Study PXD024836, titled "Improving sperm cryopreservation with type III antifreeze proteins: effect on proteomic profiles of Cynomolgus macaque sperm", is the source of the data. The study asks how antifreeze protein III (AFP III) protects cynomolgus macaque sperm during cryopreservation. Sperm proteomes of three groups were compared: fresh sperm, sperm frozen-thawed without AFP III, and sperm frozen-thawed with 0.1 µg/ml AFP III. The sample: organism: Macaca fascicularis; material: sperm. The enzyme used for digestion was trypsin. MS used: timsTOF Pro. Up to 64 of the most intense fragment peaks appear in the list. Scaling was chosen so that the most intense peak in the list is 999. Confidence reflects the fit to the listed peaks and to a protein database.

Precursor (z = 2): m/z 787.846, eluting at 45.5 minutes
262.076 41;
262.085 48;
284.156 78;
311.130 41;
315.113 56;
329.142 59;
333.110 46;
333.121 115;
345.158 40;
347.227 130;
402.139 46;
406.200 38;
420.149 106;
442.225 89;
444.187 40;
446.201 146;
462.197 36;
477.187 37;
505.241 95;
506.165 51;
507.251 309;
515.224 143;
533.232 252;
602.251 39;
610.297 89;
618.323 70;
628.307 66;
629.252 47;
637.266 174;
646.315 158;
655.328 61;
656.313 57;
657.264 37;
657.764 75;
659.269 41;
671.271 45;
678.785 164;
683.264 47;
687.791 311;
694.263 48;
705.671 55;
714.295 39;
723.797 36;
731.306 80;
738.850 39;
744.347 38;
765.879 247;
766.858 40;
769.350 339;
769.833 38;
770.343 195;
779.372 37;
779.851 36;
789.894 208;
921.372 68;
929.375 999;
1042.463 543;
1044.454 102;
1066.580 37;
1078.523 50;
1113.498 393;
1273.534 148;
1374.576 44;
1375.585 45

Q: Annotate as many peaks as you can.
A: 929.375 (y7), 1042.463 (y8), 1113.498 (y9), 769.350 (y6), 687.791 (y11++), 507.251 (y4), 533.232 (b5), 637.266 (y10++), 678.785 (y11-H2O++), 646.315 (b6), 1273.534 (y10), 446.201 (int TC(cam)AL), 515.224 (b5-H2O), 347.227 (y3), 333.121 (int TC(cam)A), 420.149 (int STC(cam)A), 505.241 (a5), 731.306 (y12++), 284.156 (b3-H2O), 618.323 (a6), 921.372 (b8), 628.307 (b6-H2O), 262.085 (int TC(cam)), 1375.585 (y11 M+1), 1374.576 (y11), 444.187 (b4-H2O), 345.158 (int C(cam)AL), 462.197 (b4)

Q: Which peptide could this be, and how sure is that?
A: LSTC(cam)ALC(cam)DFC(cam)SLK, 99%

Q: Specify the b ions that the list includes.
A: b4, b5, b6 and b8.

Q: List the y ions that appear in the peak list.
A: y3, y4, y6, y7, y8, y9, y10, y11 and y12.

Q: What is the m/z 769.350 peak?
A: What appears at m/z 769.350 is y6, namely the last 6 residues (DFCSLK), charge 1+.

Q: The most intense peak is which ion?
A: Assignment for m/z 929.375: y7, i.e. the last 7 residues (CDFCSLK), charge 1+.